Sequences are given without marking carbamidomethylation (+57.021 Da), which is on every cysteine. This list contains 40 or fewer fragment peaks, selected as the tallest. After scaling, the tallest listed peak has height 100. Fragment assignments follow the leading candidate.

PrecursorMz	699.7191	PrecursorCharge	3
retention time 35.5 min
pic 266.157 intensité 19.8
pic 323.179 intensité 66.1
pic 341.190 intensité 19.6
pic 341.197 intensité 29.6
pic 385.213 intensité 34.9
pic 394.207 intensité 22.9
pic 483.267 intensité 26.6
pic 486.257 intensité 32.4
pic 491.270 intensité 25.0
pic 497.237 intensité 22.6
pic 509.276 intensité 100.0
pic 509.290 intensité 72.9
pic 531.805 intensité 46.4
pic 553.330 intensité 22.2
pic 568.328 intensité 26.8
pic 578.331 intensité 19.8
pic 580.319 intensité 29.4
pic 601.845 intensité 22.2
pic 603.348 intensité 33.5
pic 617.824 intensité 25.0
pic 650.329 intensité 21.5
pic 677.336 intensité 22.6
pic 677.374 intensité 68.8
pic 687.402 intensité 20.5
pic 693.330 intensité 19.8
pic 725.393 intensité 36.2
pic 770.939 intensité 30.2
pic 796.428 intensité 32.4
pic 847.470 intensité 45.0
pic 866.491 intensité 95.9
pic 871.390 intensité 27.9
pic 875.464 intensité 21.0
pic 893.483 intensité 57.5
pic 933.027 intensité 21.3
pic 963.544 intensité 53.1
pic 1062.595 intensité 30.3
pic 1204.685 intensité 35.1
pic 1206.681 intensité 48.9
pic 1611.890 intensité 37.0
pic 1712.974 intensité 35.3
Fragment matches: 385.213 y4 | 486.257 y5 | 497.237 internal PGGDVA | 509.276 internal PAPAAT | 531.805 b12++ | 725.393 y8 | 770.939 b18++ | 796.428 y9 | 866.491 b10 | 875.464 y10-H2O | 893.483 y10 | 963.544 b11 | 1062.595 b12 | 1204.685 b14 | 1611.890 b19 | 1712.974 b20
Rank 1: LAKGPGGDVAPVAAPAPAATPAPT (confidence 90%)
Modified residues: none
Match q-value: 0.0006
Neutral mass: 2096.135 Da
Termini: one end was not made by the enzyme
Residues whose order the peaks leave open: L1-A10, P17-A18, P21-T24

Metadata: Derived from Arabidopsis thaliana. Sample conditions: material: seedlings; time: 10 days; extract: anti-GFP immunoprecipitation. The proteins were cleaved with trypsin. Acquisition: CID on timsTOF Pro.